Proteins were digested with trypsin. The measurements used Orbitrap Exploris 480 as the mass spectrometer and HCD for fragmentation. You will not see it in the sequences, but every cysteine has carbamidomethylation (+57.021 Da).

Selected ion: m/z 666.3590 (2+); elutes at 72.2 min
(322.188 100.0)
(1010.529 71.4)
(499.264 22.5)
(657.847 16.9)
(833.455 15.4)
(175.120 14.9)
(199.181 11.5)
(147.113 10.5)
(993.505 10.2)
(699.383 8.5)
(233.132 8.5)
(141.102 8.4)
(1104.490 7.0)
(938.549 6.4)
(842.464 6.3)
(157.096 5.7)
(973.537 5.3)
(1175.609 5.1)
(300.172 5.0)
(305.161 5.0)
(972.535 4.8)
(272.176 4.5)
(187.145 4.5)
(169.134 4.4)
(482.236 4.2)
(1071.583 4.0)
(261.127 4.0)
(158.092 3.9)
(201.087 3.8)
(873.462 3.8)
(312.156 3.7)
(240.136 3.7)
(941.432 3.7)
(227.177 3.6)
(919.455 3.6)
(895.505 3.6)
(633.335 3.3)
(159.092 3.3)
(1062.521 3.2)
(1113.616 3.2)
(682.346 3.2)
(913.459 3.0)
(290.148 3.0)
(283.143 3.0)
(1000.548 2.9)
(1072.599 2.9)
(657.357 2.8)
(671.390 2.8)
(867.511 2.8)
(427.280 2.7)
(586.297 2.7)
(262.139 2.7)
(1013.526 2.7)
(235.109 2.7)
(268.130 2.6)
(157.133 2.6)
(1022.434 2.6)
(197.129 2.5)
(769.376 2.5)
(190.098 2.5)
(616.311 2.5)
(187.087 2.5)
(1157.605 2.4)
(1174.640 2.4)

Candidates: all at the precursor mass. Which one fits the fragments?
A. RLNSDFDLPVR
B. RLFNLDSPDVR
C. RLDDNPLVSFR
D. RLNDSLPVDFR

Result: D, RLNDSLPVDFR. Count the b and y ions that match: 5 for A, 4 for B, 6 for C and 12 for D.

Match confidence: almost certain
Peaks accounted for: 175.120 (y1+), 322.188 (y2+), 633.335 (y5+), 833.455 (y7+), 1062.521 (y9+), 1175.609 (y10+), 499.264 (b4+), 586.297 (b5+), 699.383 (b6+), 895.505 (b8+), 1010.529 (b9+), 1157.605 (b10+), 158.092 (y1-NH3+), 305.161 (y2-NH3+), 616.311 (y5-NH3+), 482.236 (b4-NH3+), 993.505 (b9-NH3+), 671.390 (a6+), 867.511 (a8+), 657.357 (p-H2O++), 657.847 (p-NH3++), 169.134 (int PV-CO), 197.129 (int PV), 312.156 (int PVD)